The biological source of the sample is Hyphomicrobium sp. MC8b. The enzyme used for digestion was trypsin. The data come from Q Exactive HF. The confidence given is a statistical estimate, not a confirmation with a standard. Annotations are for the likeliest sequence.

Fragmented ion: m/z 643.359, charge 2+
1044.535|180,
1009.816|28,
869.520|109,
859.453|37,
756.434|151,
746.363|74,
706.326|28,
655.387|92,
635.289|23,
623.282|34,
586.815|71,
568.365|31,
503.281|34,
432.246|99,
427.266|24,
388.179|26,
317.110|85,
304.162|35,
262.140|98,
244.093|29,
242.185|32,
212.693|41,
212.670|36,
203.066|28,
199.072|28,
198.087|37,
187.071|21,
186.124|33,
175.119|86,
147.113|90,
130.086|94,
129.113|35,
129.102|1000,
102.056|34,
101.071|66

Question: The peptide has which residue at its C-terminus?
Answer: K (lysine).

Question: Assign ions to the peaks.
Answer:
- 147.11: y1 +K
- 262.14: y2 +D
- 432.25: y4 +GL
- 503.28: y5 +A
- 746.36: y7 +NE
- 859.45: y8 +I
- 1044.54: y10 +GQ
- 586.82: y11 2+ +K
- 242.19: b2 +IK
- 427.27: b4 +GQ
- 129.10: y1-H2O
- 130.09: y1-NH3
- 101.07: immonium Q
- 102.06: immonium E

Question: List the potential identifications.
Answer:
1) IKGQINEAGLDK (0.99)

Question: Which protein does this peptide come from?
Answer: Signal recognition particle protein (ffh, A0A1I7NSS1, Hyphomicrobium facile), residues 359 to 370 (other genes whose proteins hold it: 1).

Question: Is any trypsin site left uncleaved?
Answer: 1 in total, after K2.

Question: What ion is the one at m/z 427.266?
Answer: At m/z 427.266: b4, corresponding to the first 4 residues (IKGQ), charge 1+.

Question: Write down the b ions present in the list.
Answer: b2 and b4.